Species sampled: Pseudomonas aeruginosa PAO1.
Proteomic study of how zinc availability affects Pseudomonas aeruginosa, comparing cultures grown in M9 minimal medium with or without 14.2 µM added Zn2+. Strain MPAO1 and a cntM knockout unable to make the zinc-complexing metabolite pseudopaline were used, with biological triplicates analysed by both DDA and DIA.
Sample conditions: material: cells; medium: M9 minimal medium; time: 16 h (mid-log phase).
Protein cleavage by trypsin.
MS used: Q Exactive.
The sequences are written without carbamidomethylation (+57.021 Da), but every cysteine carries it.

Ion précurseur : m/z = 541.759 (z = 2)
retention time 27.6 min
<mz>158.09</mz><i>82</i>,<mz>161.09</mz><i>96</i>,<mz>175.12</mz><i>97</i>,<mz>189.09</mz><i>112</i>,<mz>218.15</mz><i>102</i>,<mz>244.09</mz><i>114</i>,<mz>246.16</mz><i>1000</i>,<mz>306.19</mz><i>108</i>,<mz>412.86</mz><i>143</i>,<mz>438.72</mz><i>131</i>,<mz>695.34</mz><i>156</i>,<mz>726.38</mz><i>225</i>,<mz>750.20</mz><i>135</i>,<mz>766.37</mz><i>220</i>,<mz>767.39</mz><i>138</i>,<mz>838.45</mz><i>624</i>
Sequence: TSQASFDQAK (very likely, 90%)
Elemental formula: C45H71N13O18
Calculated monoisotopic mass: 1081.5040 Da
Matched intensity: 23%
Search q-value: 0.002
Organism: Pseudomonas aeruginosa
Neutral mass: 1081.503 Da
Ion assignments:
161.09 → a2
189.09 → b2
218.15 → y2
438.72 → y8-H2O^2
695.34 → y6
766.37 → y7